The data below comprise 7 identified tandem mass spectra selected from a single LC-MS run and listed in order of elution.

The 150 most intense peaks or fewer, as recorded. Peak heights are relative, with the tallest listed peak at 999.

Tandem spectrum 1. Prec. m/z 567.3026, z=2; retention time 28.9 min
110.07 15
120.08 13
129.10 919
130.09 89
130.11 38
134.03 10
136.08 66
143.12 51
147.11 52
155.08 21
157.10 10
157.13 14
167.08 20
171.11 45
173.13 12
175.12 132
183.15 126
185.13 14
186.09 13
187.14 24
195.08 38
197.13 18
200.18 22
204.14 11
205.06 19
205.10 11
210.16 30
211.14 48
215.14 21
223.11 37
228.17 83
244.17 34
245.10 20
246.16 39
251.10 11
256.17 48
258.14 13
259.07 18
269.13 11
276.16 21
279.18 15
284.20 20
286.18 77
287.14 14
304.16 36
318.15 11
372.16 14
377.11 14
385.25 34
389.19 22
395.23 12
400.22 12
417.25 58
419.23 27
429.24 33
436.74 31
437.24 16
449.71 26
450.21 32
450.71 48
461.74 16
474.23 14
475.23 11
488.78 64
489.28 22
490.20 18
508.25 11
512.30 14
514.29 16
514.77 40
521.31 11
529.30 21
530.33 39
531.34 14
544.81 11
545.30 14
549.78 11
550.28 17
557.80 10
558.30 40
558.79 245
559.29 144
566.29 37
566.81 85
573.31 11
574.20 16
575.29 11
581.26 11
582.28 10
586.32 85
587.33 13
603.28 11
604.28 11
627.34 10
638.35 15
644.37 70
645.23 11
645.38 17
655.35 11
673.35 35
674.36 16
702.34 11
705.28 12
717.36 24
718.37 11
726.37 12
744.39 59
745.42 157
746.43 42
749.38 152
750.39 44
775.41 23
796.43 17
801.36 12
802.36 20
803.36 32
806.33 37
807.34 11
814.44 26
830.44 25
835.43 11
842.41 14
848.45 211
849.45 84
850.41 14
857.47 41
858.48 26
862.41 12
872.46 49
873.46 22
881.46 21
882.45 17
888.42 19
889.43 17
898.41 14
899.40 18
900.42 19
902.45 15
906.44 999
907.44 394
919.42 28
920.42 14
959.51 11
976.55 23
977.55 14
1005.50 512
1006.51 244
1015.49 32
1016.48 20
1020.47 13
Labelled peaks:
- y1, 175.12
- a2, 200.18
- b2-18, 210.16
- b2-17, 211.14
- b2, 228.17
- y2-17, 287.14
- y2, 304.16
- b3-17, 372.16
- int(C[+58.0055]TN), 377.11
- b3, 389.19
- y3-17, 400.22
- y3, 417.25
- int(C[+58.0055]TNI), 490.20
- y4, 530.33
- y4 M+1, 531.34
- precursor-18^2, 558.30
- precursor-17^2, 558.79
- precursor-17^2 M+1, 559.29
- b5, 604.28
- y5-17, 627.34
- y5, 644.37
- y5 M+1, 645.38
- b6, 717.36
- b6 M+1, 718.37
- y6, 745.42
- y6 M+1, 746.43
- b7, 830.44
- y7-18, 888.42
- y7-18 M+1, 889.43
- y7, 906.44
- y7 M+1, 907.44
- y8, 1005.50
- y8 M+1, 1006.51
Hits:
* KVC[+58.0055]TNIIER	0.90

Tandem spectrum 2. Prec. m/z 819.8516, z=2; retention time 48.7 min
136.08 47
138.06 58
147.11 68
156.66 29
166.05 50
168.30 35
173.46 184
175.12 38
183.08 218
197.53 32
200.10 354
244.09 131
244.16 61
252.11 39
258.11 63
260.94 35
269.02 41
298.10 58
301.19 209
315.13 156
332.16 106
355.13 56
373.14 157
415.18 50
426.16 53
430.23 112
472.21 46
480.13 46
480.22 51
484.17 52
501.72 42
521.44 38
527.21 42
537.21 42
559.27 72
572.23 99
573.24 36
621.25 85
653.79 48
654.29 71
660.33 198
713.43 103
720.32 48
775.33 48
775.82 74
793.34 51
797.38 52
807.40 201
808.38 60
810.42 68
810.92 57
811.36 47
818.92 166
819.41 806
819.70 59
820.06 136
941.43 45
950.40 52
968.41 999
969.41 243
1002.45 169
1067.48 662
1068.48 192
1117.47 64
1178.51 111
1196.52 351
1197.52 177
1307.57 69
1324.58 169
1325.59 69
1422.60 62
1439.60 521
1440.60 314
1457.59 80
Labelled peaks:
- y1, 147.11
- b2-17, 183.08
- b2, 200.10
- int(QD), 244.09
- y2, 244.16
- int(QE), 258.11
- b3-17, 298.10
- y3, 301.19
- b3, 315.13
- int(DQE-18), 355.13
- int(DQE), 373.14
- b4-17, 426.16
- y4, 430.23
- int(DQEV), 472.21
- int(EVC[+58.0055]F), 537.21
- y5, 559.27
- b5, 572.23
- b5 M+1, 573.24
- y11-18^2, 653.79
- y11-18^2 M+1, 654.29
- y6, 660.33
- y13-18^2, 775.33
- y13-17^2, 775.82
- y7, 807.40
- y8-18, 950.40
- y8, 968.41
- y8 M+1, 969.41
- y9, 1067.48
- y9 M+1, 1068.48
- y10-18, 1178.51
- y10, 1196.52
- y10 M+1, 1197.52
- y11-17, 1307.57
- y11, 1324.58
- y11 M+1, 1325.59
- y12, 1439.60
- y12 M+1, 1440.60
Hits:
* AQDQEVC[+58.0055]FTEEGPK	0.90

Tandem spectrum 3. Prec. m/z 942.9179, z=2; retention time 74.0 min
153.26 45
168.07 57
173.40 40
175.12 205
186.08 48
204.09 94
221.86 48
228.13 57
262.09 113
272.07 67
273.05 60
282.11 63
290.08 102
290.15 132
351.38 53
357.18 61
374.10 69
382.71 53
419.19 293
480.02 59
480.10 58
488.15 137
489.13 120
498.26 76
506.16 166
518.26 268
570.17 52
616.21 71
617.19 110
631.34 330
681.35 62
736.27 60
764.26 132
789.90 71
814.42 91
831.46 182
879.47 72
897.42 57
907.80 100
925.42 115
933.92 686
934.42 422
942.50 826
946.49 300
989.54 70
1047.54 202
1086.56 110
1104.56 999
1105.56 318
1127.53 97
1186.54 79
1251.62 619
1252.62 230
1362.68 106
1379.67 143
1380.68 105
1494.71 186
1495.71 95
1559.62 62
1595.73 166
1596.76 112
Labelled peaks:
- y1, 175.12
- a2, 262.09
- b2-18, 272.07
- b2-17, 273.05
- b2, 290.08
- y2, 290.15
- b3-17, 374.10
- y3, 419.19
- b4-18, 488.15
- b4-17, 489.13
- b4, 506.16
- y4, 518.26
- b5-18, 616.21
- b5-17, 617.19
- y5, 631.34
- y12-18^2, 681.35
- b6-17, 764.26
- y7-17, 814.42
- y7, 831.46
- precursor-18^2, 933.92
- precursor-18^2 M+1, 934.42
- y8, 946.49
- y9, 1047.54
- y10, 1104.56
- y10 M+1, 1105.56
- y11, 1251.62
- y11 M+1, 1252.62
- y12, 1379.67
- y12 M+1, 1380.68
- y13, 1494.71
- y13 M+1, 1495.71
Hits:
* QC[+58.0055]TDQFGTDTVLVEDR	0.90

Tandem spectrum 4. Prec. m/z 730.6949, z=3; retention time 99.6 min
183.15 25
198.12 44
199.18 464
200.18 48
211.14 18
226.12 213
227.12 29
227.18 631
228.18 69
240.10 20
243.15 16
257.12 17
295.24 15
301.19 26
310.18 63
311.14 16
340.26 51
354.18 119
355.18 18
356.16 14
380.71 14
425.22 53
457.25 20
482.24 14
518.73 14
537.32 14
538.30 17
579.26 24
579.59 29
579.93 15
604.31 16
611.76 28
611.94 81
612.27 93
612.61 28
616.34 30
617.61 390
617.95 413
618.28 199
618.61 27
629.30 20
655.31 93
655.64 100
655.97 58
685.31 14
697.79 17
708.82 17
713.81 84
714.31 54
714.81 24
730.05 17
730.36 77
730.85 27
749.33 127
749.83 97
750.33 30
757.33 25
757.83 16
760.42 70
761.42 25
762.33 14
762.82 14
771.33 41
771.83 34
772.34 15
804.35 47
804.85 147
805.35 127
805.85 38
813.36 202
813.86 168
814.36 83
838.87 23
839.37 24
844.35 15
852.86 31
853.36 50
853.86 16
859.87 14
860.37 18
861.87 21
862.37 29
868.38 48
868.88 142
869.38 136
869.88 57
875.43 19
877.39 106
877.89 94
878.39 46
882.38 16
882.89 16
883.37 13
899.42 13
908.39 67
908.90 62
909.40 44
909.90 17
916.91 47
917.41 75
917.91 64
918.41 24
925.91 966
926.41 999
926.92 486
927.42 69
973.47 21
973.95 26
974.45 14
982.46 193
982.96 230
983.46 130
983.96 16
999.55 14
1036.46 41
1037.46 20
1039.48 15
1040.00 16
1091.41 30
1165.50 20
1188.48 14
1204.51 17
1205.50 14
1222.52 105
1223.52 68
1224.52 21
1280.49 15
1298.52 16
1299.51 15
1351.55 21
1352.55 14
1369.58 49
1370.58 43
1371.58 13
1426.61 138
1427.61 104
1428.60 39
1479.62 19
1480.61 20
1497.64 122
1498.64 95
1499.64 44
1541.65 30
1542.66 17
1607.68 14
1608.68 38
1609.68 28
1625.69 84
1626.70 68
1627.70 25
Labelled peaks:
- int(LP-28), 183.15
- int(PQ-28), 198.12
- a2, 199.18
- a2 M+1, 200.18
- int(LP), 211.14
- int(PQ), 226.12
- int(PQ) M+1, 227.12
- b2, 227.18
- b2 M+1, 228.18
- int(QQ), 257.12
- y2, 310.18
- int(FY), 311.14
- b3, 340.26
- int(PQQ), 354.18
- int(PQQ) M+1, 355.18
- y5^2, 380.71
- int(PQQA), 425.22
- y3, 457.25
- int(PQQAG), 482.24
- y7^2, 518.73
- y4, 604.31
- y9^2, 611.76
- y15^3, 617.61
- y15^3 M+1, 617.95
- y15^3 M+2, 618.28
- y15^3 M+3, 618.61
- int(PQQAGF), 629.30
- y16^3, 655.31
- y16^3 M+1, 655.64
- y16^3 M+2, 655.97
- y10^2, 685.31
- y11^2, 713.81
- y11^2 M+1, 714.31
- y11^2 M+2, 714.81
- y12^2, 749.33
- y12^2 M+1, 749.83
- y12^2 M+2, 750.33
- y5, 760.42
- y5 M+1, 761.42
- y13-18^2, 804.35
- y13-17^2, 804.85
- y13-17^2 M+1, 805.35
- y13-17^2 M+2, 805.85
- y13^2, 813.36
- y13^2 M+1, 813.86
- y13^2 M+2, 814.36
- y14-18^2, 868.38
- y14-17^2, 868.88
- y14-17^2 M+1, 869.38
- y14-17^2 M+2, 869.88
- y6, 875.43
- y14^2, 877.39
- y14^2 M+1, 877.89
- y14^2 M+2, 878.39
- y15-18^2, 916.91
- y15-17^2, 917.41
- y15-17^2 M+1, 917.91
- y15-17^2 M+2, 918.41
- y15^2, 925.91
- y15^2 M+1, 926.41
- y15^2 M+2, 926.92
- y15^2 M+3, 927.42
- y16-17^2, 973.95
- y16-17^2 M+1, 974.45
- y16^2, 982.46
- y16^2 M+1, 982.96
- y16^2 M+2, 983.46
- y16^2 M+3, 983.96
- y7, 1036.46
- y7 M+1, 1037.46
- y8, 1165.50
- y9-18, 1204.51
- y9-18 M+1, 1205.50
- y9, 1222.52
- y9 M+1, 1223.52
- y9 M+2, 1224.52
- y10, 1369.58
- y10 M+1, 1370.58
- y10 M+2, 1371.58
- y11, 1426.61
- y11 M+1, 1427.61
- y11 M+2, 1428.60
- y12-17, 1480.61
- y12, 1497.64
- y12 M+1, 1498.64
- y12 M+2, 1499.64
- y13-18, 1607.68
- y13-17, 1608.68
- y13-17 M+1, 1609.68
- y13, 1625.69
- y13 M+1, 1626.70
- y13 M+2, 1627.70
Hits:
* LLLPQQAGFGEC[+58.0055]DRFFYK	0.90

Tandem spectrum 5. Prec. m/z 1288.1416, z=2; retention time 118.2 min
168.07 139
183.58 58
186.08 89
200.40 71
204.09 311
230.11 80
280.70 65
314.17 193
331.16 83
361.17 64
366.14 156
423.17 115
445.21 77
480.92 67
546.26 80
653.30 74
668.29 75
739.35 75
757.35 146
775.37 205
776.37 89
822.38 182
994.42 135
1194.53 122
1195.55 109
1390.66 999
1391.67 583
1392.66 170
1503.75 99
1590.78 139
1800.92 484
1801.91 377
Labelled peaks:
- int(TQ), 230.11
- b3, 314.17
- int(TQT), 331.16
- y3, 423.17
- b4, 445.21
- b5, 546.26
- b7-18, 757.35
- b7, 775.37
- b7 M+1, 776.37
- y7, 822.38
- y9, 994.42
- y11, 1194.53
- y11 M+1, 1195.55
- y13, 1390.66
- y13 M+1, 1391.67
- y13 M+2, 1392.66
- y14, 1503.75
- y15, 1590.78
- y17, 1800.92
- y17 M+1, 1801.91
Hits:
* DVVMTQTPLSLPVSLGDQASISC[+58.0055]R	0.90

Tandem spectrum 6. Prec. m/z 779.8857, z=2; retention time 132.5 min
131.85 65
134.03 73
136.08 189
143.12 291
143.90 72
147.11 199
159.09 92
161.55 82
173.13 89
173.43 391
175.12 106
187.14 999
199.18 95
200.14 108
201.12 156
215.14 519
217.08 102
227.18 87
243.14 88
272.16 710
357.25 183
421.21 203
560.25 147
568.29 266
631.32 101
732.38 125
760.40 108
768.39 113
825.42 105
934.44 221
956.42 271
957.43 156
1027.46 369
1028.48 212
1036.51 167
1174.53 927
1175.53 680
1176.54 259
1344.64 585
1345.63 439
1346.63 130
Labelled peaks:
- y1, 147.11
- a2, 187.14
- b2, 215.14
- b3, 272.16
- y3, 421.21
- y4, 568.29
- y7, 956.42
- y7 M+1, 957.43
- y8, 1027.46
- y8 M+1, 1028.48
- y9, 1174.53
- y9 M+1, 1175.53
- y9 M+2, 1176.54
- y11, 1344.64
- y11 M+1, 1345.63
- y11 M+2, 1346.63
Hits:
* TLGIFANC[+58.0055]IFC[+58.0055]LK	0.90

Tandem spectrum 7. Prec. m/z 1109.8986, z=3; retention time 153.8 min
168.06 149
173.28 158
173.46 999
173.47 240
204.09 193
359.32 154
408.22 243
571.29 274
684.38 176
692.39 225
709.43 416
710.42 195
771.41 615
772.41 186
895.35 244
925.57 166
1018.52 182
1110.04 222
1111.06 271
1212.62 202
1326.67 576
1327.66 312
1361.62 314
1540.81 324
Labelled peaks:
- y3, 408.22
- y4, 571.29
- y5, 684.38
- b7-17, 692.39
- b7, 709.43
- b7 M+1, 710.42
- y6, 771.41
- y6 M+1, 772.41
- y10, 1212.62
- y11, 1326.67
- y11 M+1, 1327.66
- b13, 1361.62
- y13, 1540.81
Hits:
* LPASLNLPSYSGC[+58.0055]LELATLNNDVISLYNFK	0.90

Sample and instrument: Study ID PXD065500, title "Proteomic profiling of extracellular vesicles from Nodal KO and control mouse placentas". The sample was taken from Mus musculus. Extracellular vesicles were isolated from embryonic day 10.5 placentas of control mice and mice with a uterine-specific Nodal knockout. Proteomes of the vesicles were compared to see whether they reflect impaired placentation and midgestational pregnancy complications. Experimental condition: material: placental extracellular vesicles; time: embryonic day 10.5; extract: size exclusion chromatography EVs, gel band. Enzyme used for proteolysis: trypsin. Analysis was carried out on Orbitrap Fusion.